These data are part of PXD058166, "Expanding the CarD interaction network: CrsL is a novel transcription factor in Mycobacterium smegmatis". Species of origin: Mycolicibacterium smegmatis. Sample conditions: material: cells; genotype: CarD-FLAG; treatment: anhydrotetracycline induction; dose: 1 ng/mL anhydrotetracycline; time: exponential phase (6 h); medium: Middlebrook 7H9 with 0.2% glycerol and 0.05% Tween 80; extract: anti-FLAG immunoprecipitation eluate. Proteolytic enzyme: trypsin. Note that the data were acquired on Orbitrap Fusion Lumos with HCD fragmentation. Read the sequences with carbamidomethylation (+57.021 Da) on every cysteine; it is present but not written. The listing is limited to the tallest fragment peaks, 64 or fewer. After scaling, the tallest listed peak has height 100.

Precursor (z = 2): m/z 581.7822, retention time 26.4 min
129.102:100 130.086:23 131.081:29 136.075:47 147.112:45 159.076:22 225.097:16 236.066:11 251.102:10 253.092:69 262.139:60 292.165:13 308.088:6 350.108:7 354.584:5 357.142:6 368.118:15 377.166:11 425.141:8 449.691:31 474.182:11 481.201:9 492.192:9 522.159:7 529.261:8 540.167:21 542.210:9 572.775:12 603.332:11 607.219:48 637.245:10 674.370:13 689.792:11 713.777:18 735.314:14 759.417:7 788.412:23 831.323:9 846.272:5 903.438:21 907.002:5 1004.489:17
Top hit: SATDNADDLIK
Reliability: 0.99
Modified residues: none | Formula: C47H79N13O21 | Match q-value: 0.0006 | Order not shown by the fragments: S1-A2, D7-I10
Labelled peaks:
129.102  y1-H2O
130.086  y1-NH3
131.081  a2
147.112  y1
159.076  b2
357.142  b4-H2O
529.261  y10-H2O++
572.775  parent-H2O++
603.332  y5
674.370  y6
788.412  y7
903.438  y8
1004.489  y9